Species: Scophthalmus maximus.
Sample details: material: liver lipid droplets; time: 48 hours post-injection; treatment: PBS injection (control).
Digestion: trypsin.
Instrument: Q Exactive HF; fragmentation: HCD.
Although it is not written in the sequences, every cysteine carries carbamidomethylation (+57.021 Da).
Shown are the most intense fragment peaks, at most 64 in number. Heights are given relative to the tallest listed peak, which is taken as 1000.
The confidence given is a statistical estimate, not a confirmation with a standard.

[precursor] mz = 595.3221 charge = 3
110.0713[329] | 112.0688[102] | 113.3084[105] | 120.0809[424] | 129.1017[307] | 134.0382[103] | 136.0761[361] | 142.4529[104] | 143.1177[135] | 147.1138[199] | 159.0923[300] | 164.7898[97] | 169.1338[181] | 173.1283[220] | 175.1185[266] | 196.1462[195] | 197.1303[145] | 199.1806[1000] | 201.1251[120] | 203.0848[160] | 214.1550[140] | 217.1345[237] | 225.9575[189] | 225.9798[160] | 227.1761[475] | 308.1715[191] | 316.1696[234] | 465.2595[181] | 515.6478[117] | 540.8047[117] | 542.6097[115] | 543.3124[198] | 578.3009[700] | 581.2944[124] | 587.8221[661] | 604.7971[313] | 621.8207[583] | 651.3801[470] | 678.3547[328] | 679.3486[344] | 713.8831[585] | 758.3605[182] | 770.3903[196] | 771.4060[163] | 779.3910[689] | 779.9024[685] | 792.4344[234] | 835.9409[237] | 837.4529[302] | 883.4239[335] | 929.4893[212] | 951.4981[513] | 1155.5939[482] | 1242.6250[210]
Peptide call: ILMALSPEHLVQNYR (confidence 99%)
PTMs: none; Elemental formula: C80H130N22O22S; Explained intensity: 54%; Bond coverage: 10 of 14; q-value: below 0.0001; Observed mass: 1782.944 Da; Residues whose order the peaks leave open: P7-E8, V11-Y14
Annotation: 199.1806 is a2, 578.3009 is y9++, 779.3910 is y13++, 713.8831 is y12++, 621.8207 is y10++, 1155.5939 is y9, 227.1761 is b2, 136.0761 is immonium Y, 679.3486 is y5, 110.0713 is immonium H, 678.3547 is y11++, 837.4529 is b8-H2O, 175.1185 is y1, 835.9409 is y14++, 792.4344 is y6, 316.1696 is int(LMA), 173.1283 is int(LS-CO), 929.4893 is y7, 1242.6250 is y10, 770.3903 is y13-H2O++, 465.2595 is y7++, 203.0848 is int(MA), 201.1251 is int(LS)